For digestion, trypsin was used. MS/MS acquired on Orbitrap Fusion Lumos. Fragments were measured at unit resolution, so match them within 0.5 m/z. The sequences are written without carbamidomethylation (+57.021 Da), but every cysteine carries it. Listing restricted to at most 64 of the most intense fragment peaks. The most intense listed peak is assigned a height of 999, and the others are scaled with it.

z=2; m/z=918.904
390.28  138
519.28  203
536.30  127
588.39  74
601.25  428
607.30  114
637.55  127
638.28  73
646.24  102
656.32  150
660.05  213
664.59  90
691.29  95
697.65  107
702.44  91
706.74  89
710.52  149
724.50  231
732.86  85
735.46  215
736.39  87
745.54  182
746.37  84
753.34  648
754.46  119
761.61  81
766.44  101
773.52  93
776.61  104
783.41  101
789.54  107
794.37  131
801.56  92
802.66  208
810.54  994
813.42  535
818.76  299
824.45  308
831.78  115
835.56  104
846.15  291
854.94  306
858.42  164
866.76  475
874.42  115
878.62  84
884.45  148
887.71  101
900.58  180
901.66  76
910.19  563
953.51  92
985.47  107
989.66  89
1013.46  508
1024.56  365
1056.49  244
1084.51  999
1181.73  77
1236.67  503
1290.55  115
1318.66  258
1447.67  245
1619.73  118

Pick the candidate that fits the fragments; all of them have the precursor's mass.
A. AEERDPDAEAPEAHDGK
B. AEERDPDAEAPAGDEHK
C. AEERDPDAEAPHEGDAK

Final answer: C, AEERDPDAEAPHEGDAK. Count the b and y ions that match: 16 for A, 15 for B and 22 for C.

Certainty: very high, 99%
Annotation: 390.28 = y4 | 519.28 = y5 | 601.25 = b5 | 638.28 = y6-18 | 656.32 = y6 | 660.05 = b12(2+) | 724.50 = b13(2+) | 735.46 = y7-18 | 753.34 = y7 | 754.46 = y7 iso1 | 810.54 = b15(2+) | 813.42 = b7 | 824.45 = y8 | 846.15 = b16(2+) | 884.45 = b8 | 910.19 = precursor-18(2+) | 953.51 = y9 | 985.47 = a9 | 1013.46 = b9 | 1024.56 = y10 | 1056.49 = a10 | 1084.51 = b10 | 1181.73 = b11 | 1236.67 = y12 | 1318.66 = b12 | 1447.67 = b13 | 1619.73 = b15